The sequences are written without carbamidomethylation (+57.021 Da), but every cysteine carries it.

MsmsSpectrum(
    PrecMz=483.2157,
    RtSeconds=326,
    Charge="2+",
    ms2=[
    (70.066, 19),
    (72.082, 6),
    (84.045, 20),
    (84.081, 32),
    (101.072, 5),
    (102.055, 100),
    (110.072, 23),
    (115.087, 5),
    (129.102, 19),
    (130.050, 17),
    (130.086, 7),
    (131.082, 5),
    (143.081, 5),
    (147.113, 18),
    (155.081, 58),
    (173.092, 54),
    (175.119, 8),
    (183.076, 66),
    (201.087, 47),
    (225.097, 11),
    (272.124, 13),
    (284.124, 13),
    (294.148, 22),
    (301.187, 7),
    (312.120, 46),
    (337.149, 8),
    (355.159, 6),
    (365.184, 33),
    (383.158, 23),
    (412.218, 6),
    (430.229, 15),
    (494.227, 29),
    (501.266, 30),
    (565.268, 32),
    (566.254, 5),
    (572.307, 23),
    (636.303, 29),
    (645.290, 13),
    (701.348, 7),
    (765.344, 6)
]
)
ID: EAEAAEAM[Oxidation]K
Assignment confidence: 99%
Modified residues: oxidation on M8
Formula: C38H64N10O17S
Calculated monoisotopic mass: 964.4172 Da
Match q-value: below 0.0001
Taxon: Myxococcus xanthus
Measured neutral mass: 964.417 Da
Annotated peaks: 147.113 = y1, 294.148 = y2, 365.184 = y3, 494.227 = y4, 565.268 = y5, 636.303 = y6, 765.344 = y7, 201.087 = b2, 129.102 = y1-H2O, 130.086 = y1-NH3, 301.187 = y3-CH4SO, 430.229 = y4-CH4SO, 501.266 = y5-CH4SO, 572.307 = y6-CH4SO, 701.348 = y7-CH4SO, 183.076 = b2-H2O, 312.120 = b3-H2O, 383.158 = b4-H2O, 102.055 = a1, 173.092 = a2, 115.087 = int(AA-CO), 143.081 = int(AA), 272.124 = int(AEA), 84.045 = imm. E-H2O, 84.081 = imm. K-NH3

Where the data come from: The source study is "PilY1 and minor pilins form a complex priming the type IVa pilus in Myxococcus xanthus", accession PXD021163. In terms of species, the sample is from Myxococcus xanthus DK 1622. The sample: strain: DK1622 derivative. Digestion of the proteins employed trypsin. Instrument = Q Exactive.